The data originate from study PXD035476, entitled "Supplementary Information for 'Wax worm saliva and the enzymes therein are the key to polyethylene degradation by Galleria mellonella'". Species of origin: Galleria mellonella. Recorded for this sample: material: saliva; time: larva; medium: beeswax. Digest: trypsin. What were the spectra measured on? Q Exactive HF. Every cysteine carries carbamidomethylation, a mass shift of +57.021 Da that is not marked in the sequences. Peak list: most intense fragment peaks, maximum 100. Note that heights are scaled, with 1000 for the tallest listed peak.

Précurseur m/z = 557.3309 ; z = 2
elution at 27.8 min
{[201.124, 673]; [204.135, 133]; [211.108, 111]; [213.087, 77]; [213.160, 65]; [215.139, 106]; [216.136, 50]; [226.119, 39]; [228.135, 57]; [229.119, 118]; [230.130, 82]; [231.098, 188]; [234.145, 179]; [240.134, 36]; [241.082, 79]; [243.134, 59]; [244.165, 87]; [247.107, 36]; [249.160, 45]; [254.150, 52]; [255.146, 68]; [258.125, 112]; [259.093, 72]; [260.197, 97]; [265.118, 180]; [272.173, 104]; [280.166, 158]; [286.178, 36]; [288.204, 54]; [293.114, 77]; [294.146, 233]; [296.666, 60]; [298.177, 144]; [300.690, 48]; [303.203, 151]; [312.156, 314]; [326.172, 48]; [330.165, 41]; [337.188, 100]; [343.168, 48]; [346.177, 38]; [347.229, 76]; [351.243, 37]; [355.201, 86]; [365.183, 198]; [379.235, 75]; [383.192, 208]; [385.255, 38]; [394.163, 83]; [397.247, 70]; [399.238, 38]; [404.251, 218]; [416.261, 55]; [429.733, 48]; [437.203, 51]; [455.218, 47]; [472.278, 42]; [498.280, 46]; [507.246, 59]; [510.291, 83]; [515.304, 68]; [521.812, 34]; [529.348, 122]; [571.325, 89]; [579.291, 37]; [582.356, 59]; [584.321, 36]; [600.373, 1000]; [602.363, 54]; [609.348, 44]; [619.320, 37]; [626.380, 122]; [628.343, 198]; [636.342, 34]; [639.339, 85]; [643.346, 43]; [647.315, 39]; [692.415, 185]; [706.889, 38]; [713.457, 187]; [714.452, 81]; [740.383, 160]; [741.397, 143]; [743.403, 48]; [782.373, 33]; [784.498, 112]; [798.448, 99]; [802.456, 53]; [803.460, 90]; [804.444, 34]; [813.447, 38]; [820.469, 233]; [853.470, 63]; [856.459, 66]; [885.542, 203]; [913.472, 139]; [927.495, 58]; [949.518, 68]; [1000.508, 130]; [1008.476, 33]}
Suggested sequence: EVTALPVTVGK
Certainty: firm, 99%
Mods: none
Error: +2.8 ppm
Intensity explained: 38%
Bonds covered: 7 of 10
From protein: Hemocytin (LOC113515727, A0ABM3N1K1)
Location: 838-848
Protein's organism: Galleria mellonella
Observed mass: 1112.647 Da
Order taken from the database: E1-V2, P6-V7, G10-K11
Fragment annotation: {"a2": 201.12, "y2": 204.14, "b2-H2O": 211.11, "b2": 229.12, "internal PVT-H2O": 280.17, "y3-NH3": 286.18, "internal PVT": 298.18, "y6++": 300.69, "y3": 303.20, "b3-H2O": 312.16, "b3": 330.17, "b4-H2O": 383.19, "internal PVTV": 397.25, "y4": 404.25, "y6": 600.37, "y7": 713.46, "y8": 784.50, "y9": 885.54}